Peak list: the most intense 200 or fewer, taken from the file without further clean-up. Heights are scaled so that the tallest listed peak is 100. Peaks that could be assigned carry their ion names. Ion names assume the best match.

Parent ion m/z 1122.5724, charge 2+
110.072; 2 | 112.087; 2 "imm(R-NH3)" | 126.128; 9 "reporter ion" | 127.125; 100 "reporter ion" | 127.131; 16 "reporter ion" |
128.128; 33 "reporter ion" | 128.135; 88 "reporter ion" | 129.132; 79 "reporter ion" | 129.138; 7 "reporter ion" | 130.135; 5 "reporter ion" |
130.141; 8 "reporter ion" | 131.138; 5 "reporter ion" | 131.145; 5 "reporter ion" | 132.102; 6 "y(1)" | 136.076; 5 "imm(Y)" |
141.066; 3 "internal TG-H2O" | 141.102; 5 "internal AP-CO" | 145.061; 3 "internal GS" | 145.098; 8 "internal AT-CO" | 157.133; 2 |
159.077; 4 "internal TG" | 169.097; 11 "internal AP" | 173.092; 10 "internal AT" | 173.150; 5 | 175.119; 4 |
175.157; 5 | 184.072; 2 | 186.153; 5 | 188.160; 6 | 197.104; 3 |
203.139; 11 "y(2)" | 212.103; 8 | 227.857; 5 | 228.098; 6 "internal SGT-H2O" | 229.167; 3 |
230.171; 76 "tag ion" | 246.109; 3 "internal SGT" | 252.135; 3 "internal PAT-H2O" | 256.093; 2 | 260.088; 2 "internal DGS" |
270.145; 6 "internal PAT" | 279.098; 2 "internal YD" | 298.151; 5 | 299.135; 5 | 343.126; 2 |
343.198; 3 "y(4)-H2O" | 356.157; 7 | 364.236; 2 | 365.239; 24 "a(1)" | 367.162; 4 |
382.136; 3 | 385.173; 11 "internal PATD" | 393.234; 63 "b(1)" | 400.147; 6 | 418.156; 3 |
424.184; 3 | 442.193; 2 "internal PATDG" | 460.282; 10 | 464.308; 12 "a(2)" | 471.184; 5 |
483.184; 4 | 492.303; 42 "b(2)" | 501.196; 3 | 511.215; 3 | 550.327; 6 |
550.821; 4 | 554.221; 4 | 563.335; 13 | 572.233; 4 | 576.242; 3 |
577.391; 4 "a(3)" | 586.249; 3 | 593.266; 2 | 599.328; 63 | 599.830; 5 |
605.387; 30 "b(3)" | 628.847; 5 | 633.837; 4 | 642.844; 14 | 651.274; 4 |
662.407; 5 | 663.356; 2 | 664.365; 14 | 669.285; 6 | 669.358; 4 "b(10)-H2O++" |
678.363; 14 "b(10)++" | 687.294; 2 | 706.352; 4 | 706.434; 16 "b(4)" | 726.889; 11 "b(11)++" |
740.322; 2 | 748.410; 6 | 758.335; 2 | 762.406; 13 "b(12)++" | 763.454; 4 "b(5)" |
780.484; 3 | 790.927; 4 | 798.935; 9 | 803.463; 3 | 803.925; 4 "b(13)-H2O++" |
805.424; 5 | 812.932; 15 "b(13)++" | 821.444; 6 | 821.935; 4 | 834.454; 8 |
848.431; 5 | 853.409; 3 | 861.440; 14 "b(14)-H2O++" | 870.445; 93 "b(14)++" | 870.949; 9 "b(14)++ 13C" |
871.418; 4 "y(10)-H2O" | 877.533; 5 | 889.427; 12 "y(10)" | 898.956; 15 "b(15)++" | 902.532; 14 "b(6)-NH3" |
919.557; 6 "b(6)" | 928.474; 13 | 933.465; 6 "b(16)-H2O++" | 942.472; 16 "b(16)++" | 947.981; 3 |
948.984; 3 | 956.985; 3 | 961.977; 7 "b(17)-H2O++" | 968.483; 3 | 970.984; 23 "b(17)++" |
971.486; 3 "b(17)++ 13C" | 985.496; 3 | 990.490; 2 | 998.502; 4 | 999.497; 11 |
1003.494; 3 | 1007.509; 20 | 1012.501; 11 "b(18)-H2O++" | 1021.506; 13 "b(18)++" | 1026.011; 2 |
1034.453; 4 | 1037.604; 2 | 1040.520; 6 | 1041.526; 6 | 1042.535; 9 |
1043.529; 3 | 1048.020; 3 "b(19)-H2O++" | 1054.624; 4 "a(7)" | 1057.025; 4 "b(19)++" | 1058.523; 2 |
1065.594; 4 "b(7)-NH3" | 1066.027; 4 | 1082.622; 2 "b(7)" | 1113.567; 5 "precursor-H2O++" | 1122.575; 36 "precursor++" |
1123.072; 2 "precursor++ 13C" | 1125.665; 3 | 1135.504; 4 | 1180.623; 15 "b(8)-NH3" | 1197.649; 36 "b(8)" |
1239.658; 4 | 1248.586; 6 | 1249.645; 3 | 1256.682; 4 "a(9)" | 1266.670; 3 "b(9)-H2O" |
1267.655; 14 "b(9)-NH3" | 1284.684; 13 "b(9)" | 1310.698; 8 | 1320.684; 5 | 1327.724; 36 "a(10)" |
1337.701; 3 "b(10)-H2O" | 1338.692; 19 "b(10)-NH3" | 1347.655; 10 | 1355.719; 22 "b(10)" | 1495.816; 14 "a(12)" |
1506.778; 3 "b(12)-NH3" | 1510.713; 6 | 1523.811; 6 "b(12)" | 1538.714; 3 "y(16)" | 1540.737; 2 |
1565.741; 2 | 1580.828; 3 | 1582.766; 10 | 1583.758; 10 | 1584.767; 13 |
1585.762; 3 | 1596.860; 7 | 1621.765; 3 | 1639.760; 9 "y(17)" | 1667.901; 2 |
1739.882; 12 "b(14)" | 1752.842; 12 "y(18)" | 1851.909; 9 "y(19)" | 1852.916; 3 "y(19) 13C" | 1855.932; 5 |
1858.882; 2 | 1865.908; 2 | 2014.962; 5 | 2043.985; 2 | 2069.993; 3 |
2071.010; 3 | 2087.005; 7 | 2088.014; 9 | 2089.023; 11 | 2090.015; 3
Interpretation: [+229.1629]-YVLTGRYDSAPATDGSGTAL [99%]
PTMs: a TMT 6/10/11-plex tag on the N-terminus | Error: +1.3 ppm | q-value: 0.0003 | Source protein: Streptavidin (P22629) | Taxon: Streptomyces avidinii | Observed mass: 2243.130 Da

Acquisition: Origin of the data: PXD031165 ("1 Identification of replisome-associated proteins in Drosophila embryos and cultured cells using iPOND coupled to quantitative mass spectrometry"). The origin of the sample is Drosophila melanogaster. The sample: extract: iPOND streptavidin pull-down of EdU-labelled nascent chromatin; multiplexed conditions: EdU pulse and thymidine chase replicates. Peptides were produced with trypsin as the protease. Dissociation method: HCD.